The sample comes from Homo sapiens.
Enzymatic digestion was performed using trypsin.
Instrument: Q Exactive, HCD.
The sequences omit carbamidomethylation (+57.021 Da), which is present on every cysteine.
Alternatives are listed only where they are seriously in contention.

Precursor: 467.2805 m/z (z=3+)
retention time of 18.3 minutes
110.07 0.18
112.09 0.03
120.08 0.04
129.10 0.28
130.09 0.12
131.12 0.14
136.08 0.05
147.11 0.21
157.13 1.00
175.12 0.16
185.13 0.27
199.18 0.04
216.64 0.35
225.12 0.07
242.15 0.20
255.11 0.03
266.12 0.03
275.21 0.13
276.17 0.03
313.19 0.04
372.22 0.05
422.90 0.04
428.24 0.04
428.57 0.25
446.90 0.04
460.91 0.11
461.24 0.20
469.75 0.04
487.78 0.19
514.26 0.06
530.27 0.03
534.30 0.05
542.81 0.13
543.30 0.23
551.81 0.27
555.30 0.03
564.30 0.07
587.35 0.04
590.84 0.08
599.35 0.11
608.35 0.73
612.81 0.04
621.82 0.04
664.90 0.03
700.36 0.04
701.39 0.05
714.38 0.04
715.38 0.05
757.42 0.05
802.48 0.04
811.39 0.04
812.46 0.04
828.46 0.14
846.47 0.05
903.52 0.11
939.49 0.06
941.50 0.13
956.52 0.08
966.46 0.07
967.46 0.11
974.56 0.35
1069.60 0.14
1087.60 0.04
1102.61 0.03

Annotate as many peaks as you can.
157.13 = a2; 608.35 = y10^2; 974.56 = y8; 129.10 = y1-H2O; 185.13 = b2; 551.81 = y9^2; 543.30 = y9-NH3^2; 147.11 = y1; 242.15 = internal LQ; 487.78 = y8^2; 542.81 = y9-H2O^2; 275.21 = y2; 130.09 = y1-NH3; 903.52 = y7; 599.35 = y10-H2O^2; 313.19 = internal LQA; 802.48 = y6; 112.09 = R-NH3 immonium; 664.90 = y11^2; 1102.61 = y9

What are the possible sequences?
AILQATLREEKK 99%

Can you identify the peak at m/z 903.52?
m/z 903.52 corresponds to y7, i.e. the last 7 residues (TLREEKK), charge 1+.

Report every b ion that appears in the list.
b2.

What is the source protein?
Aminoacyl tRNA synthase complex-interacting multifunctional protein 1 (AIMP1, Q12904), residues 36 to 47.